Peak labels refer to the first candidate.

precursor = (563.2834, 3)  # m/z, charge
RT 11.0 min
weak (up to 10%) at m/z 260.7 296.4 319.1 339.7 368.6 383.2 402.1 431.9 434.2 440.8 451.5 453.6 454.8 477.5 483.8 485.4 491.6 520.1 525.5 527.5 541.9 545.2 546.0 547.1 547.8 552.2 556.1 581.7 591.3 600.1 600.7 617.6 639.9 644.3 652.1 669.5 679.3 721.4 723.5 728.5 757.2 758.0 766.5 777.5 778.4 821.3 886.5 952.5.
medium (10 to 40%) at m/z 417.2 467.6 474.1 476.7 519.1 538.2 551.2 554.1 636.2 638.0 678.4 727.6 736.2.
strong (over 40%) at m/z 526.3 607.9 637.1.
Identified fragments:
- 417.2: y4
- 474.1: y5 +G
- 637.1: y6 +Y
- 319.1: y6²⁺
- 736.2: y7 +V
- 368.6: y7²⁺
- 591.3: y11²⁺
- 952.5: b6
- 476.7: b6²⁺
- 526.3: b7²⁺ +V
- 607.9: b8²⁺ +Y
- 636.2: b9²⁺ +G
- 467.6: b6-H2O²⁺
- 638.0: y6 iso1
Hits:
1. [+304.2054]-SDWSTAVYGGNAR (99%)
PTMs: an iTRAQ 8-plex tag on the N-terminus
Elemental formula: C66[13C]7H110N21[15N]O24
Precursor mass error: +0.9 ppm
Bonds covered: 5 of 12
Protein match: Regulation of enolase protein 1 (REE1, P40893)
Position in protein: 113-125
Protein's organism: Saccharomyces cerevisiae
Order taken from the database: S1-D2, W3-A6, G10-R13

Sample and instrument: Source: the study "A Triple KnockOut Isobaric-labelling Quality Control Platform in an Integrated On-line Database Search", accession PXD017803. The origin of the sample is Saccharomyces cerevisiae. Digestion: trypsin. Fragmented by CID. Fragment masses are of low resolution, good to about 0.5 m/z.